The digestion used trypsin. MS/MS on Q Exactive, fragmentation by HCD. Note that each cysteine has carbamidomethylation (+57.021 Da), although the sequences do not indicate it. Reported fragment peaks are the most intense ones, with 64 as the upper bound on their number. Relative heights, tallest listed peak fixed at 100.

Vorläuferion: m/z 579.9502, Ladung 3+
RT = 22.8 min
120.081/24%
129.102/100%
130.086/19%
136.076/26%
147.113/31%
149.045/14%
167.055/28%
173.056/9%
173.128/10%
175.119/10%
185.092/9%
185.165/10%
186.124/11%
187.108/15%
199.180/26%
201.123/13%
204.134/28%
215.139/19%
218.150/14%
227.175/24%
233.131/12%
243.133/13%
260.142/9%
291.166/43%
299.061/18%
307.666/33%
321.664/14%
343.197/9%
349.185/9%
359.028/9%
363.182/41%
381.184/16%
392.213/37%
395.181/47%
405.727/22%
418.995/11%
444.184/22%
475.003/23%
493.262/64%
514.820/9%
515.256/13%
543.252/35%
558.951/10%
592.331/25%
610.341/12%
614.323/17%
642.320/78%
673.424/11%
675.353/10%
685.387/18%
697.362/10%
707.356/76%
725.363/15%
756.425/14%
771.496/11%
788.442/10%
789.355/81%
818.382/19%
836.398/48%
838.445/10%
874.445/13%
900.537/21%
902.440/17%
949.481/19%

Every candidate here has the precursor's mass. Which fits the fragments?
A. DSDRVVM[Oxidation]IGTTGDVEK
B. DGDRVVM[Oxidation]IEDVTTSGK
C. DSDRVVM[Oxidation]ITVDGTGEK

B
Matched b and y ions: 1 for A, 17 for B and 1 for C.

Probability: 0.99
Peak assignments: 129.10 y1-H2O+; 789.36 b7+; 642.32 b6+; 707.36 y7+; 493.26 y5+; 836.40 y8+; 395.18 b7++; 291.17 y3+; 392.21 y4+; 543.25 b5+; 147.11 y1+; 204.13 y2+; 592.33 y6+; 444.18 b4+; 215.14 internal IE-CO; 818.38 y8-H2O+; 949.48 y9+; 130.09 y1-NH3+; 902.44 b8+; 614.32 a6+; 187.11 y2-NH3+; 321.66 b6++; 243.13 internal IE; 515.26 a5+; 201.12 internal VT; 874.45 a8+; 186.12 y2-H2O+; 838.45 b8-CH4SO+; 173.13 internal VT-CO; 173.06 b2+